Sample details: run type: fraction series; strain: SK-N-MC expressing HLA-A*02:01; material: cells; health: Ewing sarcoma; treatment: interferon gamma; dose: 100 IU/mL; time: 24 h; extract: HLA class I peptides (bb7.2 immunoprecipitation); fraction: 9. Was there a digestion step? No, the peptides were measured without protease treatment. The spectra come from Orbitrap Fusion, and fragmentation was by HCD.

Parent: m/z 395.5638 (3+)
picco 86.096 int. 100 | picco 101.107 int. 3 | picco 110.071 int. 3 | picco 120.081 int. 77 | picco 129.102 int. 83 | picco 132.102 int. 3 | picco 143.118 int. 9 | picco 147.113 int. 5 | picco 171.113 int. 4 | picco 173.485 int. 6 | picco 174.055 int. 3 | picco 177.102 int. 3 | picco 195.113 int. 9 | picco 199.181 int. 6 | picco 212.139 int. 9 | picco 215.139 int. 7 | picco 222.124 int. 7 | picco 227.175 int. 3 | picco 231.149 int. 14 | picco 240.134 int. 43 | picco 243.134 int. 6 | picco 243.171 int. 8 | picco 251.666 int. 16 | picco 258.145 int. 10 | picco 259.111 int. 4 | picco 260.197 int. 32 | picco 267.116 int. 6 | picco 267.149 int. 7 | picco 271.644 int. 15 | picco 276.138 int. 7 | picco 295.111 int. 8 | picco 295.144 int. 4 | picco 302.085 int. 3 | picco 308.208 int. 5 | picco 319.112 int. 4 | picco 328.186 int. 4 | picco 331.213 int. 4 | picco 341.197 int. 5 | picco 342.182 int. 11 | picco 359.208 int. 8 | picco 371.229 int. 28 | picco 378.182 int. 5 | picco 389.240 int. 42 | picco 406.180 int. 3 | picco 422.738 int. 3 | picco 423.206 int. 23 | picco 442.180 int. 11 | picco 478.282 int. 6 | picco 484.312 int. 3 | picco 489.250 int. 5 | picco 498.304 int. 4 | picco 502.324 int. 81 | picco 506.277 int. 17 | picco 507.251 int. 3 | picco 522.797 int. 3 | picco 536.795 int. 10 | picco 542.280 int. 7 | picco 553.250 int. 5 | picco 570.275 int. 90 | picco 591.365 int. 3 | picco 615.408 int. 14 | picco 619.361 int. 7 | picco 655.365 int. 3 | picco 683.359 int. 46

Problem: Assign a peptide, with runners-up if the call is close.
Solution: KM[+15.9949]FFLIEKI - 99%

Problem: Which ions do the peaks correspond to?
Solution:
m/z 132.102: y1
m/z 260.197: y2
m/z 389.240: y3
m/z 502.324: y4
m/z 251.666: y4^2
m/z 615.408: y5
m/z 308.208: y5^2
m/z 276.138: b2
m/z 423.206: b3
m/z 570.275: b4
m/z 683.359: b5
m/z 342.182: b5^2
m/z 243.171: y2-17
m/z 371.229: y3-18
m/z 484.312: y4-18
m/z 212.139: b2-64
m/z 259.111: b2-17
m/z 359.208: b3-64
m/z 406.180: b3-17
m/z 506.277: b4-64
m/z 553.250: b4-17
m/z 619.361: b5-64
m/z 101.107: a1
m/z 542.280: a4
m/z 655.365: a5
m/z 199.181: int(LI-28)
m/z 215.139: int(IE-28)
m/z 227.175: int(LI)
m/z 240.134: int(EK-18)
m/z 243.134: int(IE)
m/z 258.145: int(EK)
m/z 267.116: int(M[+15.9949]F-28)
m/z 267.149: int(FF-28)
m/z 295.111: int(M[+15.9949]F)
m/z 295.144: int(FF)
m/z 442.180: int(M[+15.9949]FF)
m/z 86.096: L/I immonium
m/z 120.081: F immonium

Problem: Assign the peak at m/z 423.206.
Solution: The signal at m/z 423.206 corresponds to b3, namely the first 3 residues (KMF), charge 1+.

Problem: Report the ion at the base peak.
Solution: m/z 86.096 = L/I immonium; the immonium ion of leucine or isoleucine.

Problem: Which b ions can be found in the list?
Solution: b2, b3, b4 and b5.

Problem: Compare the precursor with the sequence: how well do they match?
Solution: The theoretical value, m/z 395.5631, yields a relative error of +1.7 ppm.